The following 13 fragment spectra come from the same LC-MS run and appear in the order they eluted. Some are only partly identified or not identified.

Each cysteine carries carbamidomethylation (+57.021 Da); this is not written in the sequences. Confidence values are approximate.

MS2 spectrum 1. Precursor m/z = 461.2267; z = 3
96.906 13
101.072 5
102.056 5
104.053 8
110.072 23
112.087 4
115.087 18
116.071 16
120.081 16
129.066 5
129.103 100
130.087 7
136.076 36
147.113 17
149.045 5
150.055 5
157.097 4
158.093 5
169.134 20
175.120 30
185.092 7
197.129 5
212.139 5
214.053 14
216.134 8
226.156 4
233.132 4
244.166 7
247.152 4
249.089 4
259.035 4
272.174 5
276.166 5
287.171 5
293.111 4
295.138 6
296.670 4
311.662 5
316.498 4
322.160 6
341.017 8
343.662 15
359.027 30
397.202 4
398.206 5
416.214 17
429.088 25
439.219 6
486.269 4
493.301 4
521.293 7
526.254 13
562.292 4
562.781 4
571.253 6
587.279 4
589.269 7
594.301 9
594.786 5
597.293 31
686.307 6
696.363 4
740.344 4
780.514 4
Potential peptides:
1) TM[Oxidation]KPDPVASKEY (confidence 0.99)
Mass error: -0.9 ppm
Neutral mass: 1380.658 Da
Interpreted peaks: 439.219 y3 +KEY, 526.254 y4 +S, 597.293 y5 +A, 696.363 y6 +V, 397.202 y7^2+ +P, 249.089 b2 +TM[Oxidation], 589.269 b5 +KPD, 295.138 b5^2+, 686.307 b6 +P, 343.662 b6^2+, 293.111 y2-H2O, 185.092 b2-CH4SO, 571.253 b5-H2O, 287.171 internal-ASK, 416.214 internal-ASKE, 102.056 imm E, 104.053 imm M, 136.076 imm Y

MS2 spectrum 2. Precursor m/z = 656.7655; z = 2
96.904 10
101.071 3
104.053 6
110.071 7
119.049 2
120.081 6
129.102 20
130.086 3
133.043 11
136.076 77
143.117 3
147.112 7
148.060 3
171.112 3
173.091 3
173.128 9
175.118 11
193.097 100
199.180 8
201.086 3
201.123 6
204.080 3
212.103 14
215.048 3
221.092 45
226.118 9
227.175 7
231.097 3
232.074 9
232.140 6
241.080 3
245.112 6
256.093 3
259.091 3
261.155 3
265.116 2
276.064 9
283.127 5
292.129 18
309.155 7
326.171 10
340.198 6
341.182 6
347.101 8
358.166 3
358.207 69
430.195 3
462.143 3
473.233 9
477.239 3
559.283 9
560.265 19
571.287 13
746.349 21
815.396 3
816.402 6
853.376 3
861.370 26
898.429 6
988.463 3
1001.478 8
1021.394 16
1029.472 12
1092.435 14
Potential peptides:
1) GYACDWSDPNK (confidence 0.99)
Mass error: -1.9 ppm
Neutral mass: 1311.516 Da
Interpreted peaks: 147.112 y1 +K, 261.155 y2 +N, 358.207 y3 +P, 473.233 y4 +D, 560.265 y5 +S, 746.349 y6 +W, 861.370 y7 +D, 1021.394 y8 +C, 1092.435 y9 +A, 221.092 b2 +GY, 292.129 b3 +A, 129.102 y1-H2O, 130.086 y1-NH3, 340.198 y3-H2O, 341.182 y3-NH3, 193.097 a2, 204.080 internal-AC-CO, 212.103 internal-PN, 232.074 internal-AC, 276.064 internal-CD, 347.101 internal-ACD, 462.143 internal-CDW, 133.043 imm C(cam), 136.076 imm Y

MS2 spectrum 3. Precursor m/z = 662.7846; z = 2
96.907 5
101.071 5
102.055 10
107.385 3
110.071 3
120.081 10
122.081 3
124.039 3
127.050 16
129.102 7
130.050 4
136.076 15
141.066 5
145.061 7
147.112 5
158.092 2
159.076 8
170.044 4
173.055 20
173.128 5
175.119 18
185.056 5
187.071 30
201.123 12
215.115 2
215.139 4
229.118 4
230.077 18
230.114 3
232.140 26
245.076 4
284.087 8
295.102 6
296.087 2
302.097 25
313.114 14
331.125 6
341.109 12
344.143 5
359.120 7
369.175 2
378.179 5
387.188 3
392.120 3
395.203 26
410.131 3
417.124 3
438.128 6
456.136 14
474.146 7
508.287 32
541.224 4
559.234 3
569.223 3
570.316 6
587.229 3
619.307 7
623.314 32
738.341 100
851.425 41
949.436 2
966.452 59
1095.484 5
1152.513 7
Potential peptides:
1) GDGEDIDDLYGR (confidence 0.99)
Mass error: -2.4 ppm
Neutral mass: 1323.555 Da
Interpreted peaks: 175.119 y1 +R, 232.140 y2 +G, 395.203 y3 +Y, 508.287 y4 +L, 623.314 y5 +D, 738.341 y6 +D, 851.425 y7 +I, 966.452 y8 +D, 1095.484 y9 +E, 1152.513 y10 +G, 173.055 b2 +GD, 230.077 b3 +G, 359.120 b4 +E, 474.146 b5 +D, 587.229 b6 +I, 158.092 y1-NH3, 215.115 y2-NH3, 378.179 y3-NH3, 341.109 b4-H2O, 456.136 b5-H2O, 569.223 b6-H2O, 145.061 a2, 331.125 a4, 559.234 a6, 159.076 internal-GE-CO, 187.071 internal-GE, 201.123 internal-DI-CO, 229.118 internal-DI, 245.076 internal-ED, 284.087 internal-DGE-H2O, 302.097 internal-DGE, 344.143 internal-DID, 417.124 internal-DGED, 102.055 imm E, 136.076 imm Y

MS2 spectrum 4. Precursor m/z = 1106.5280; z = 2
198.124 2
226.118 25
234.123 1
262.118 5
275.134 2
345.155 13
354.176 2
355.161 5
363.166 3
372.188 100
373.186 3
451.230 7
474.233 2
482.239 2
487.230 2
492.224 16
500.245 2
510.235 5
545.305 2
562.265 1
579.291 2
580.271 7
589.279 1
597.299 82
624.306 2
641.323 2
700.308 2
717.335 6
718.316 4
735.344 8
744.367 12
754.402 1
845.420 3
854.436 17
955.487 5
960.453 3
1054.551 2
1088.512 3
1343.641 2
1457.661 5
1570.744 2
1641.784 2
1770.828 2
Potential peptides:
1) AGVNVEAINCEVTPPDEIQR selected as M+1 (confidence 0.70)
2) AGVN[Deamidated]VEAINCEVTPPDEIQR (confidence 0.20)
Neutral mass: 2211.041 Da (M+1 peak)
Interpreted peaks, taking the likeliest candidate: 545.305 y4, 854.436 y7 +PPD, 955.487 y8 +T, 1054.551 y9 +V, 1343.641 y11 +CE, 1457.661 y12 +N, 1570.744 y13 +I, 1641.784 y14 +A, 1770.828 y15 +E, 641.323 b7, 754.402 b8 +I, 624.306 b7-NH3

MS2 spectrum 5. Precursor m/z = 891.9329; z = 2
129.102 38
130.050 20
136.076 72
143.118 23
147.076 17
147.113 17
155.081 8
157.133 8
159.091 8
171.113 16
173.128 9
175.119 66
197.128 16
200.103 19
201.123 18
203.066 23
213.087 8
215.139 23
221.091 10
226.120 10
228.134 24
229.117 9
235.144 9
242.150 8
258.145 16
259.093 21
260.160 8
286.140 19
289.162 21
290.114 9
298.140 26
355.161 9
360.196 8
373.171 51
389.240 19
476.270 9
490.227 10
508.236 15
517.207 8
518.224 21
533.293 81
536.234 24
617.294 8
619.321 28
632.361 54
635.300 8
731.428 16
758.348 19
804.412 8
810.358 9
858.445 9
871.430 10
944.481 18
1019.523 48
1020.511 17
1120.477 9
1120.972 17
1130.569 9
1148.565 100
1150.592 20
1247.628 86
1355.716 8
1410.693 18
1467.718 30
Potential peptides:
1) DSLGYVECQVVGSVE[Methyl]K (confidence 0.60)
2) other (confidence 0.40)
Neutral mass: 1781.851 Da
Interpreted peaks: 147.113 y1 +K, 389.240 y3 +VE[Methyl], 476.270 y4 +S, 533.293 y5 +G, 632.361 y6 +V, 731.428 y7 +V, 1019.523 y9 +CQ, 1148.565 y10 +E, 1247.628 y11 +V, 1410.693 y12 +Y, 1467.718 y13 +G, 203.066 b2 +DS, 373.171 b4 +LG, 536.234 b5 +Y, 635.300 b6 +V, 129.102 y1-H2O, 298.140 b3-H2O, 355.161 b4-H2O, 518.224 b5-H2O, 617.294 b6-H2O, 508.236 a5, 143.118 internal-LG-CO, 171.113 internal-LG, 173.128 internal-SL-CO, 201.123 internal-SL, 221.091 internal-GY, 228.134 internal-QV, 229.117 internal-VE, 258.145 internal-SLG, 517.207 internal-VECQ, 136.076 imm Y

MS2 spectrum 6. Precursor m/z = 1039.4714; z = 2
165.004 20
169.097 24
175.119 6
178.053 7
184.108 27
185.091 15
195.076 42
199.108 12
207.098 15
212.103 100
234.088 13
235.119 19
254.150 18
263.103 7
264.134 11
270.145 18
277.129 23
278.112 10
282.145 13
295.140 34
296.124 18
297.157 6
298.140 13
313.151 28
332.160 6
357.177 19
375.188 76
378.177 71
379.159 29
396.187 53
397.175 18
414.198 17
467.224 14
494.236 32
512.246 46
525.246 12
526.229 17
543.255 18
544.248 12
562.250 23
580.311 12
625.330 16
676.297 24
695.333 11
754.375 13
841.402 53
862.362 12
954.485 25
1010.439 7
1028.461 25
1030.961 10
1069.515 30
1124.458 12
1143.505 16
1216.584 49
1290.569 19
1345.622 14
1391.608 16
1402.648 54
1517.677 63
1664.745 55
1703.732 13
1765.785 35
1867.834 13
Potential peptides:
1) NPTTFDGEFDISELHPATS (confidence 0.99)
Mass error: +0.3 ppm
Neutral mass: 2076.928 Da
Interpreted peaks: 207.098 y2 +TS, 375.188 y4 +PA, 512.246 y5 +H, 625.330 y6 +L, 754.375 y7 +E, 841.402 y8 +S, 954.485 y9 +I, 1069.515 y10 +D, 1216.584 y11 +F, 1345.622 y12 +E, 1402.648 y13 +G, 1517.677 y14 +D, 1664.745 y15 +F, 1765.785 y16 +T, 212.103 b2 +NP, 313.151 b3 +T, 414.198 b4 +T, 676.297 b6 +FD, 862.362 b8 +GE, 1124.458 b10 +FD, 357.177 y4-H2O, 494.236 y5-H2O, 195.076 b2-NH3, 295.140 b3-H2O, 296.124 b3-NH3, 396.187 b4-H2O, 397.175 b4-NH3, 543.255 b5-H2O, 184.108 a2, 1030.961 precursor-NH3^2+, 169.097 internal-PA, 199.108 internal-PT, 235.119 internal-HP, 263.103 internal-FD, 270.145 internal-PAT, 467.224 internal-SELH, 562.250 internal-PTTFD

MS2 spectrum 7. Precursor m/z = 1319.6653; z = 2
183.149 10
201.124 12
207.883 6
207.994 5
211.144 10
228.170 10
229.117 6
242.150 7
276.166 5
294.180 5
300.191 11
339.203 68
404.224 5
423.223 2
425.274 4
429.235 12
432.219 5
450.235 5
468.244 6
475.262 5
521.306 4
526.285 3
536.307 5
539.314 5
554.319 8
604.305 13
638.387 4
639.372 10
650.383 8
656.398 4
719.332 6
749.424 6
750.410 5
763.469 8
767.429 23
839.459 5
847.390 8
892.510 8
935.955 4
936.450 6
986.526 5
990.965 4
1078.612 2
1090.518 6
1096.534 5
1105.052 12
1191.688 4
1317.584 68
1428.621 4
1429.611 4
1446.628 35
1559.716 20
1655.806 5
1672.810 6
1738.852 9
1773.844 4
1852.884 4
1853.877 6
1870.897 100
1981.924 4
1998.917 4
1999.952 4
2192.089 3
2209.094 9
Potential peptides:
1) SLVEPLQPTLIEPCNVQDEAQTR selected as M+1 (confidence 0.99)
Neutral mass: 2637.316 Da (M+1 peak)
Interpreted peaks: 276.166 y2 +TR, 404.224 y3 +Q, 475.262 y4 +A, 604.305 y5 +E, 719.332 y6 +D, 847.390 y7 +Q, 1317.584 y11, 1446.628 y12 +E, 1559.716 y13 +I, 1672.810 y14 +L, 1773.844 y15 +T, 1870.897 y16 +P, 935.955 y16^2+, 2209.094 y19 +PLQ, 1105.052 y19^2+, 201.124 b2 +SL, 300.191 b3 +V, 429.235 b4 +E, 526.285 b5 +P, 639.372 b6 +L, 767.429 b7 +Q, 1078.612 b10 +PTL, 1191.688 b11 +I, 1428.621 y12-H2O, 1429.611 y12-NH3, 1852.884 y16-H2O, 1853.877 y16-NH3, 1981.924 y17-NH3, 1096.534 y19-NH3^2+, 749.424 b7-H2O, 750.410 b7-NH3, 183.149 internal-PL-CO, 211.144 internal-PL, 229.117 internal-VE, 242.150 internal-LQ, 339.203 internal-PLQ, 425.274 internal-PTLI, 468.244 internal-EPLQ, 554.319 internal-PTLIE, 650.383 internal-PLQPTL, 936.450 y16^2+ isotope

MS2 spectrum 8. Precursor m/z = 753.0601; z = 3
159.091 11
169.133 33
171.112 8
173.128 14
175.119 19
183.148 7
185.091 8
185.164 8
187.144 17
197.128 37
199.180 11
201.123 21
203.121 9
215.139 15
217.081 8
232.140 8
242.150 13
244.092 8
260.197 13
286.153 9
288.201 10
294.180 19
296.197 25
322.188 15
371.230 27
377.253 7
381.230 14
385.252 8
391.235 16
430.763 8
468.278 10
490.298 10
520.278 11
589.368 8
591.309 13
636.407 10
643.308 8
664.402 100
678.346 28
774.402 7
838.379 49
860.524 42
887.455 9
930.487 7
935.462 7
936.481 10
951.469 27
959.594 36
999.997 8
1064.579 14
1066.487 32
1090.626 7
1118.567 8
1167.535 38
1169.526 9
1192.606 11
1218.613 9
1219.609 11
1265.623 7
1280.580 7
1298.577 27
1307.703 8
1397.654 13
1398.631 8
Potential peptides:
1) KELPPVPVVMTDLCSAEMIK (confidence 0.99)
Mass error: +0.7 ppm
Neutral mass: 2256.158 Da
Interpreted peaks: 260.197 y2 +IK, 391.235 y3 +M, 520.278 y4 +E, 591.309 y5 +A, 678.346 y6 +S, 838.379 y7 +C, 951.469 y8 +L, 1066.487 y9 +D, 1167.535 y10 +T, 1298.577 y11 +M, 1397.654 y12 +V, 371.230 b3 +KEL, 468.278 b4 +P, 664.402 b6 +PV, 381.230 b7^2+ +P, 860.524 b8 +V, 430.763 b8^2+, 959.594 b9 +V, 1090.626 b10 +M, 1280.580 y11-H2O, 935.462 y17-NH3^2+, 636.407 a6, 169.133 internal-PV-CO, 197.128 internal-PV, 217.081 internal-TD, 294.180 internal-PPV, 296.197 internal-VPV, 490.298 internal-PPVPV, 589.368 internal-PPVPVV, 643.308 internal-PVVMTD

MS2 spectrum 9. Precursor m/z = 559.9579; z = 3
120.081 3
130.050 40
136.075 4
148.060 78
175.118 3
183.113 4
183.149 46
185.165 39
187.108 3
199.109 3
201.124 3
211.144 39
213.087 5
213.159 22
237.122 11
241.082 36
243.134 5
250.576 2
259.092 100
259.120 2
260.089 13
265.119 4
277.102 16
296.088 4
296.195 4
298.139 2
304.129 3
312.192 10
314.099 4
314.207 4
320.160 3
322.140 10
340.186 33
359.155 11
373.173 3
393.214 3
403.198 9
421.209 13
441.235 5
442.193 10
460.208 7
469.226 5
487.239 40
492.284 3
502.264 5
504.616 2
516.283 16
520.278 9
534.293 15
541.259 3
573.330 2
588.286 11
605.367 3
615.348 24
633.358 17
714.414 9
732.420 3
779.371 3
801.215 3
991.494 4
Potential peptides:
1) LVTYGVVSGDVTPIEE (confidence 0.99)
Mass error: +0.6 ppm
Neutral mass: 1676.852 Da
Interpreted peaks: 148.060 y1 +E, 277.102 y2 +E, 487.239 y4 +PI, 588.286 y5 +T, 213.159 b2 +LV, 314.207 b3 +T, 534.293 b5 +YG, 633.358 b6 +V, 732.420 b7 +V, 130.050 y1-H2O, 259.092 y2-H2O, 469.226 y4-H2O, 296.195 b3-H2O, 516.283 b5-H2O, 615.348 b6-H2O, 714.414 b7-H2O, 185.165 a2, 605.367 a6, 183.113 internal-VT-H2O, 183.149 internal-PI-CO, 187.108 internal-VS, 199.109 internal-TP, 201.124 internal-VT, 211.144 internal-PI, 237.122 internal-TY-CO, 243.134 internal-IE, 260.089 internal-SGD, 265.119 internal-TY, 304.129 internal-TYG-H2O, 312.192 internal-TPI, 320.160 internal-YGV, 322.140 internal-TYG, 340.186 internal-PIE, 359.155 internal-VSGD, 373.173 internal-GDVT, 421.209 internal-VTYG, 441.235 internal-TPIE, 136.075 imm Y

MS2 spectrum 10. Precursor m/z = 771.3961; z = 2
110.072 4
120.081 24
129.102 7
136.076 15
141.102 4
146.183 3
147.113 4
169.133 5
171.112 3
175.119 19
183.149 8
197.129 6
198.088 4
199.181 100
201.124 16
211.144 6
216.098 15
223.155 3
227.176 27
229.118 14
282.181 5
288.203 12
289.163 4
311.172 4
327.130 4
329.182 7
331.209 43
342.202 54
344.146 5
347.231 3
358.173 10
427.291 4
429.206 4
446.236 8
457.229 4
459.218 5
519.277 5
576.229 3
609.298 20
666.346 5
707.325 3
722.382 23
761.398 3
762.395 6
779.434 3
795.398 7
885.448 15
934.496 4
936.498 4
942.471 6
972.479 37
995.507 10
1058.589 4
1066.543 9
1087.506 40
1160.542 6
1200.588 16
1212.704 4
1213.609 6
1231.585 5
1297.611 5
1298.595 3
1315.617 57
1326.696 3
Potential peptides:
1) VPLASMFGYATDIR selected as M+1 (confidence 0.60)
2) other (confidence 0.40)
Neutral mass: 1540.778 Da (M+1 peak)
Interpreted peaks: 175.119 y1 +R, 288.203 y2 +I, 795.398 y7, 942.471 y8 +F, 1160.542 y10 +SM, 1231.585 y11 +A, 197.129 b2 +VP, 169.133 a2, 120.081 imm F, 136.076 imm Y

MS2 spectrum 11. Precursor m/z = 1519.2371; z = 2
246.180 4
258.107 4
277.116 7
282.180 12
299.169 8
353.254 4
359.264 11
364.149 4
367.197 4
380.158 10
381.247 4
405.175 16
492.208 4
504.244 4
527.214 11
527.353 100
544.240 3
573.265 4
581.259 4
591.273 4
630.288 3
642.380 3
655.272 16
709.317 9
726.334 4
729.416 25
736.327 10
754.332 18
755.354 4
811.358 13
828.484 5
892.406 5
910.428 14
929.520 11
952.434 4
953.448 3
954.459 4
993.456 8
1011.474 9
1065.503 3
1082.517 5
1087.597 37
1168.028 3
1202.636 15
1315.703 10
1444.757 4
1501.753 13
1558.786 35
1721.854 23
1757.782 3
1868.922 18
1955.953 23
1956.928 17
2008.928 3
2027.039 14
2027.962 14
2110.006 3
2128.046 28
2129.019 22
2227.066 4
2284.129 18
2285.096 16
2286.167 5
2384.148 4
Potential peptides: not identified
Neutral mass: 3036.460 Da

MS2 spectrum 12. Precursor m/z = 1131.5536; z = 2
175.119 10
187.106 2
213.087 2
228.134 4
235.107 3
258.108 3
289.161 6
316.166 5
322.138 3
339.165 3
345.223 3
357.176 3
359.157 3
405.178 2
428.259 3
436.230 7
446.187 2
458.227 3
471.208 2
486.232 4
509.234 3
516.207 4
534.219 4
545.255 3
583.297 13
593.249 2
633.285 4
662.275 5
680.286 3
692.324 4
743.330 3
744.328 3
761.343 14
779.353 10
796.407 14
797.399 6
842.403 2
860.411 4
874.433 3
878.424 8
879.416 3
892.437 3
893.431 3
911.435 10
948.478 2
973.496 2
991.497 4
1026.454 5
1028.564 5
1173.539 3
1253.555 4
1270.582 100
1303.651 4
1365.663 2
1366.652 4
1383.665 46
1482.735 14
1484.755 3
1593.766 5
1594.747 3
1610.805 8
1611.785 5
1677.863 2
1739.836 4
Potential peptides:
1) VSFSTEQVLPFDDNVFFNR selected as M+1 (confidence 0.99)
Neutral mass: 2261.093 Da (M+1 peak)
Interpreted peaks: 175.119 y1 +R, 289.161 y2 +N, 436.230 y3 +F, 583.297 y4 +F, 796.407 y6 +NV, 911.435 y7 +D, 1026.454 y8 +D, 1173.539 y9 +F, 1270.582 y10 +P, 1383.665 y11 +L, 1482.735 y12 +V, 1610.805 y13 +Q, 1739.836 y14 +E, 187.106 b2 +VS, 779.353 b7, 878.424 b8 +V, 991.497 b9 +L, 893.431 y7-H2O, 1253.555 y10-NH3, 1365.663 y11-H2O, 1366.652 y11-NH3, 1593.766 y13-NH3, 316.166 b3-H2O, 633.285 b6-H2O, 761.343 b7-H2O, 860.411 b8-H2O, 973.496 b9-H2O, 228.134 internal-QV, 235.107 internal-SF, 258.108 internal-EQ, 322.138 internal-SFS, 339.165 internal-EQV-H2O, 357.176 internal-EQV, 359.157 internal-TEQ, 446.187 internal-STEQ, 458.227 internal-TEQV

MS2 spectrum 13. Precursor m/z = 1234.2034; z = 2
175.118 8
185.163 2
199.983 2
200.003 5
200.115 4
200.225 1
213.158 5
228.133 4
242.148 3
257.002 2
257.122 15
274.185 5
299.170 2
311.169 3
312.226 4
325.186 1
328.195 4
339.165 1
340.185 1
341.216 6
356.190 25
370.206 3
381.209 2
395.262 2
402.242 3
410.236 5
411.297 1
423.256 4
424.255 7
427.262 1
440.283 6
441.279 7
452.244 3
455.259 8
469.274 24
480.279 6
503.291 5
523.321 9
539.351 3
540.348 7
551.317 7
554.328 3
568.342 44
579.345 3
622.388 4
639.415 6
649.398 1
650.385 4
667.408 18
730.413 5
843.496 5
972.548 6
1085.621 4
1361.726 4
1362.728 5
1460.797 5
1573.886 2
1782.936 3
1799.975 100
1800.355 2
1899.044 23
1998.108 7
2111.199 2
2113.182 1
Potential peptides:
1) GAQVLVVPELVEFLELNLTQVR selected as M+1 (confidence 0.99)
Neutral mass: 2466.392 Da (M+1 peak)
Interpreted peaks: 175.118 y1 +R, 274.185 y2 +V, 402.242 y3 +Q, 503.291 y4 +T, 730.413 y6 +NL, 843.496 y7 +L, 972.548 y8 +E, 1085.621 y9 +L, 1361.726 y11 +EF, 1460.797 y12 +V, 1573.886 y13 +L, 1799.975 y15 +PE, 1899.044 y16 +V, 1998.108 y17 +V, 2111.199 y18 +L, 257.122 b3 +GAQ, 356.190 b4 +V, 469.274 b5 +L, 568.342 b6 +V, 667.408 b7 +V, 1782.936 y15-NH3, 339.165 b4-NH3, 452.244 b5-NH3, 551.317 b6-NH3, 649.398 b7-H2O, 650.385 b7-NH3, 328.195 a4, 441.279 a5, 540.348 a6, 639.415 a7, 185.163 internal-VL-CO, 213.158 internal-VL, 228.133 internal-QV, 299.170 internal-AQV, 312.226 internal-VLV, 340.185 internal-PEL, 341.216 internal-QVL, 440.283 internal-QVLV, 1362.728 y11 isotope

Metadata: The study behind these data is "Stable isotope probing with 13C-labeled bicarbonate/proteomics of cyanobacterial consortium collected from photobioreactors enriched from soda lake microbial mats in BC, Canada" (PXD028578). The biological source of the sample is Phormidium sp. OSCR. Stable isotope probing with 13C-bicarbonate combined with metaproteomics was used to follow carbon transfer from the cyanobacterium Candidatus Phormidium alkaliphilum to heterotrophic members of an alkaliphilic soda-lake consortium. Cultures from a stirred photobioreactor received 2% 13C bicarbonate under a 16:8 h light:dark cycle. Samples were taken initially and at the end of each day and night over two days. Experimental condition: material: cell pellet; treatment: 13C-bicarbonate (2% 13C); setting: stirred photobioreactor, 16:8 h light:dark. Digested with trypsin. Instrument used: Q Exactive. Fragmentation used: HCD.